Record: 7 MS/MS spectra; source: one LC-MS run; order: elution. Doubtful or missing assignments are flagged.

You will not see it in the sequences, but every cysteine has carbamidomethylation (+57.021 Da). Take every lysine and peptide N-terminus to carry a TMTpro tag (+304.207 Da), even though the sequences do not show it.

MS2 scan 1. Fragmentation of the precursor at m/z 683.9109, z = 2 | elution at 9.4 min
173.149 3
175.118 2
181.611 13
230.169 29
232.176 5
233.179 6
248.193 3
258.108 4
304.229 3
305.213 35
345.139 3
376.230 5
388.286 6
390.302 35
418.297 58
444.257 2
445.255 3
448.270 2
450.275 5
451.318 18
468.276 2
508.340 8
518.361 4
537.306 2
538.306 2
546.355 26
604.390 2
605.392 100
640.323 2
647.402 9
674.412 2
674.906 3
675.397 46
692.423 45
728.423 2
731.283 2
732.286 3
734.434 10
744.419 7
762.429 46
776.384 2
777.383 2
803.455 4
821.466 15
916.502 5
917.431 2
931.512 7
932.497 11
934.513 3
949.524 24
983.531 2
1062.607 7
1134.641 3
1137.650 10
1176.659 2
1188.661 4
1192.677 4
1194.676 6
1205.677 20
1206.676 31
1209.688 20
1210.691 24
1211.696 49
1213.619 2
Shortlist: {"IQESPGK": "firm, 99%"}
Ion assignments:
451.318,y1
508.340,y2
605.392,y3
692.423,y4
821.466,y5
949.524,y6
418.297,b1
546.355,b2
675.397,b3
762.429,b4
916.502,b6
674.412,y4-H2O
803.455,y5-H2O
931.512,y6-H2O
932.497,y6-NH3
744.419,b4-H2O
390.302,a1
518.361,a2
647.402,a3
734.434,a4
674.906,precursor-H2O++
258.108,internal-QE
345.139,internal-QES
305.213,intact tag

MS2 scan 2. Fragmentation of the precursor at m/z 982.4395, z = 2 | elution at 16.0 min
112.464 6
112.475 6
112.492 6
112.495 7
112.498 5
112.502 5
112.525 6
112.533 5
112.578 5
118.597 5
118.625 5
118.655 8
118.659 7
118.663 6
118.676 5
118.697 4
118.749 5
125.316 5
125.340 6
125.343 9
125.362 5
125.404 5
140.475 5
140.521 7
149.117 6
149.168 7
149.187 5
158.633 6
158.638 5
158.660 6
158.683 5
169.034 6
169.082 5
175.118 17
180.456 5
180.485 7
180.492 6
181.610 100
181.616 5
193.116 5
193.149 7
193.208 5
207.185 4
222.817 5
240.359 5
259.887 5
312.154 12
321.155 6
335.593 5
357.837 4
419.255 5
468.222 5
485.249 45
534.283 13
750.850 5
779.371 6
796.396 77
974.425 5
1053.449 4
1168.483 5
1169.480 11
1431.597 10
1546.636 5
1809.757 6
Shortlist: {"NDGTCNSDPVDFYR": "good, 90%"}
Ion assignments:
175.118,y1
485.249,y3
796.396,y6
419.255,b1
534.283,b2
1053.449,b7
1168.483,b8
321.155,y2-NH3
468.222,y3-NH3
779.371,y6-NH3
312.154,internal-DPV

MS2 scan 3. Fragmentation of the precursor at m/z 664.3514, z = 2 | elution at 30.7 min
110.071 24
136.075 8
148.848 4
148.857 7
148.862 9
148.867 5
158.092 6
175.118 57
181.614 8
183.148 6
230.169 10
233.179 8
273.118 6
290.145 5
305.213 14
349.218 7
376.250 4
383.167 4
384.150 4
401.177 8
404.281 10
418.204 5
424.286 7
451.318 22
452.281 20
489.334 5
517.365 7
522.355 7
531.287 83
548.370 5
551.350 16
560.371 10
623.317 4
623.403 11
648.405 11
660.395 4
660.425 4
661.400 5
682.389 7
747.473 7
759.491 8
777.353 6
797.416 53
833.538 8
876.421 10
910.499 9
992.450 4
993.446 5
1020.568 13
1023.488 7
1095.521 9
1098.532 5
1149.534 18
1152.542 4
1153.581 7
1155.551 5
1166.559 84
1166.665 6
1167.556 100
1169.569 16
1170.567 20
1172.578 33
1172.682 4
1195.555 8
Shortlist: {"FMVDLQDR": "tentative, 55%", "FMVDQLDR": "speculative, 15%"}
The order of two neighbouring residues is in doubt.
Ion assignments under the best match:
175.118,y1
290.145,y2
418.204,y3
531.287,y4
876.421,y7
452.281,b1
682.389,b3
797.416,b4
910.499,b5
1153.581,b7
158.092,y1-NH3
273.118,y2-NH3
401.177,y3-NH3
424.286,a1
305.213,intact tag

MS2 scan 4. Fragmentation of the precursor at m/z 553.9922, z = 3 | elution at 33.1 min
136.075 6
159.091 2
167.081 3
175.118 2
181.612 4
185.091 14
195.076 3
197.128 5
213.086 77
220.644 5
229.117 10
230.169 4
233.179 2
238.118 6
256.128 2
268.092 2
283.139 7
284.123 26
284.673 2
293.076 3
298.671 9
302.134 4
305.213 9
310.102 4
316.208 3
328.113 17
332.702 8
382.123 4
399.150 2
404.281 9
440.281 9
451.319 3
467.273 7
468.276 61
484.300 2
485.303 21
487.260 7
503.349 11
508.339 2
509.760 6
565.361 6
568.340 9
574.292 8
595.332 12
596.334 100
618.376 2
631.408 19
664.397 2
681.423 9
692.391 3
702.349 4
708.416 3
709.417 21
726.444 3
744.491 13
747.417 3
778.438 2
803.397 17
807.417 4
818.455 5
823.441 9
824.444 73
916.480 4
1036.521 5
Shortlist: {"VVQLITQSPSQR": "good, 90%"}
Ion assignments:
175.118,y1
487.260,y4
574.292,y5
702.349,y6
803.397,y7
916.480,y8
404.281,b1
503.349,b2
631.408,b3
744.491,b4
305.213,intact tag
Apparently also in the isolation window: EIAEAYLGGK [z=3] - y1 451.319, y2 508.339, y3 565.361, b3 618.376, b4 747.417, b5 818.455

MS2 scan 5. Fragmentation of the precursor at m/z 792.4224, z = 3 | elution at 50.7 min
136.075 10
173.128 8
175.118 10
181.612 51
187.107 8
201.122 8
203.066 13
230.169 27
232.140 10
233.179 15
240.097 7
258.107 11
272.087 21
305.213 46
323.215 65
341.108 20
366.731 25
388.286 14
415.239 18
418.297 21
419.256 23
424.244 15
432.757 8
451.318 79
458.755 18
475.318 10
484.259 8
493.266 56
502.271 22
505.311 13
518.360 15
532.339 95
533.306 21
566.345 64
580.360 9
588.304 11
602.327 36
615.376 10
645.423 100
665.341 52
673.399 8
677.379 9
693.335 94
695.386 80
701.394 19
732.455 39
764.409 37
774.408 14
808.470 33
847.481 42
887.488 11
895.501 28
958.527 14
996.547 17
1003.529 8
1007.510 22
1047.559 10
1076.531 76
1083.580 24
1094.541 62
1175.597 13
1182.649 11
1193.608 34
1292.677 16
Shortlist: {"NLLSDCSVVSTSLEDK": "firm, 99%"}
Ion assignments:
451.318,y1
566.345,y2
695.386,y3
808.470,y4
895.501,y5
996.547,y6
1083.580,y7
1182.649,y8
419.256,b1
532.339,b2
645.423,b3
732.455,b4
847.481,b5
1007.510,b6
1094.541,b7
1193.608,b8
1292.677,b9
677.379,y3-H2O
1076.531,b7-H2O
1175.597,b8-H2O
173.128,internal-LS-CO
187.107,internal-SV
201.122,internal-LS
203.066,internal-SD
305.213,intact tag

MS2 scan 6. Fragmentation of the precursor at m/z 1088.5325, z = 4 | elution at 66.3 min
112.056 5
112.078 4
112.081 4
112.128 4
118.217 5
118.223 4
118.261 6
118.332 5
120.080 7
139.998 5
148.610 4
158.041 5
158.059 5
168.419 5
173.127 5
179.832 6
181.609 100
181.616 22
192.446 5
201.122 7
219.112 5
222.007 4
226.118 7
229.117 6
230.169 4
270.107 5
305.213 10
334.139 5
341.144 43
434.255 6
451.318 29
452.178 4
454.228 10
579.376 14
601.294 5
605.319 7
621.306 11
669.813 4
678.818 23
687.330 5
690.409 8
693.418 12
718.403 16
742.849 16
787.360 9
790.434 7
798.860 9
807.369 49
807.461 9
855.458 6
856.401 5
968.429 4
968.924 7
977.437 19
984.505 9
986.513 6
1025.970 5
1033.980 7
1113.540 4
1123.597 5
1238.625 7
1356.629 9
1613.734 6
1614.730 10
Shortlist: {"ENGIHEEQDQEPQDLFADATVELSLDSTQNNQK": "firm, 99%"}
Ion assignments:
451.318,y1
579.376,y2
693.418,y3
807.461,y4
1123.597,y7
1238.625,y8
434.255,b1
605.319,b3
718.403,b4
855.458,b5
984.505,b6
1113.540,b7
621.306,b8++
1356.629,b9
678.818,b9++
742.849,b10++
1613.734,b11
807.369,b11++
977.437,b14++
1033.980,b15++
790.434,y4-NH3
669.813,b9-H2O++
798.860,b11-NH3++
968.429,b14-H2O++
968.924,b14-NH3++
690.409,a4
173.127,internal-TV-CO
201.122,internal-TV
219.112,internal-FA
226.118,internal-PQ
229.117,internal-DL
334.139,internal-FAD
341.144,internal-PQD
454.228,internal-PQDL
601.294,internal-PQDLF
120.080,imm(F)
305.213,intact tag
1614.730,b11 13C

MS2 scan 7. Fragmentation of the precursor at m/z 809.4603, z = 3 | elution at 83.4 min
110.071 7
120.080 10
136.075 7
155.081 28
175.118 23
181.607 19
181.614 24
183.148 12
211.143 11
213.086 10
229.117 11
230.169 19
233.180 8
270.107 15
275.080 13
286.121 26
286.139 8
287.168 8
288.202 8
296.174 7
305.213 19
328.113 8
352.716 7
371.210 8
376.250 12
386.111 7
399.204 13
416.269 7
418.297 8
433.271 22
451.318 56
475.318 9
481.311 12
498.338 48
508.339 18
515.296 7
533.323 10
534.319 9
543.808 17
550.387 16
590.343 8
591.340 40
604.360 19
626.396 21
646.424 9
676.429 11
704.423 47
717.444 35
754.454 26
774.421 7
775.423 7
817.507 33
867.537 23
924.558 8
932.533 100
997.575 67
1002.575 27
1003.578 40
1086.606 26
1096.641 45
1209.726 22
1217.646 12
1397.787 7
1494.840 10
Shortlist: {"QTGLLDPGM(+15.99)LVNIQQPLIR": "firm, 99%"}
Ion assignments:
175.118,y1
288.202,y2
498.338,y4
626.396,y5
754.454,y6
867.537,y7
1397.787,y12
1494.840,y13
433.271,b1
534.319,b2
591.340,b3
704.423,b4
817.507,b5
932.533,b6
1086.606,b8
481.311,y4-NH3
676.429,a4
155.081,internal-PG
183.148,internal-PL-CO
211.143,internal-PL
213.086,internal-DP
229.117,internal-LD
270.107,internal-DPG
305.213,intact tag

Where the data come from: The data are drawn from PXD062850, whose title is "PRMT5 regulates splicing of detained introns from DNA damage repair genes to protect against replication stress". The material is from Homo sapiens. The study asks why Merkel cell carcinoma cells are sensitive to PRMT5 inhibition. Cells were treated with a PRMT5 inhibitor for 4, 8 or 12 days and profiled by multiplexed TMT proteomics, alongside CRISPR screening and transcriptome analysis of detained intron splicing. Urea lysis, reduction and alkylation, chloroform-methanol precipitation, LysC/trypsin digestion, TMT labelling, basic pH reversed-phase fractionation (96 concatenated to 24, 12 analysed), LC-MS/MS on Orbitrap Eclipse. Sample details: material: Merkel cell carcinoma cells. enzyme=trypsin. Which instrument and fragmentation? Orbitrap Eclipse and HCD.